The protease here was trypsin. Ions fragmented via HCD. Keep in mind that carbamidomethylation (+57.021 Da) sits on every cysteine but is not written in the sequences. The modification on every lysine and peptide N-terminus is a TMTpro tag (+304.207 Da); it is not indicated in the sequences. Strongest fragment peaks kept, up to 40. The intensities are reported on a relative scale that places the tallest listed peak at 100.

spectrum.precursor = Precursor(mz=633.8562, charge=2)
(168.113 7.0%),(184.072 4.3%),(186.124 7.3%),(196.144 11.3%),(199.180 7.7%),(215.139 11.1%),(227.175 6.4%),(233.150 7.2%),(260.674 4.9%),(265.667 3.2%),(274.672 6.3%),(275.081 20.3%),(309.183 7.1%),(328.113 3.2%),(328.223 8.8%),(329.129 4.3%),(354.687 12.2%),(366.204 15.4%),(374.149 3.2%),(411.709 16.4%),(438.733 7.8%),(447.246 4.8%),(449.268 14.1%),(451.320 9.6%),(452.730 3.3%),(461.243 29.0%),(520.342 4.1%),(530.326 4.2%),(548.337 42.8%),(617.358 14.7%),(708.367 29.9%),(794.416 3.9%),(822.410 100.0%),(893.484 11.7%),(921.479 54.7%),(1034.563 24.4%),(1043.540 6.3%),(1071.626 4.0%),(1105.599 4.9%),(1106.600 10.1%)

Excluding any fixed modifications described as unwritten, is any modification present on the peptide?
No reportable modification.

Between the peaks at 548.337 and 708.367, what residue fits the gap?
The observed gap, 160.030, agrees with the residue mass of cysteine (C) with carbamidomethylation, 160.031.

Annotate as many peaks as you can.
y2	233.150
b2	449.268
b3	548.337
b4	708.367
b5	822.410
b6	921.479
b7	1034.563
y2-H2O	215.139
y3-H2O	328.223
b3-H2O	530.326
a3	520.342
a5	794.416
a6	893.484
LL-CO internal	199.180
LL internal	227.175
CN internal	275.081
VCN internal	374.149

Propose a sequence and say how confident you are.
GSVCNVLLT
P(correct): 99%

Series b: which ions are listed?
b2, b3, b4, b5, b6 and b7.

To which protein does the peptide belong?
DmX-like protein 2 (Dmxl2, Q8BPN8), residues 250 to 258.

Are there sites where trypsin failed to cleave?
Missed sites: 0.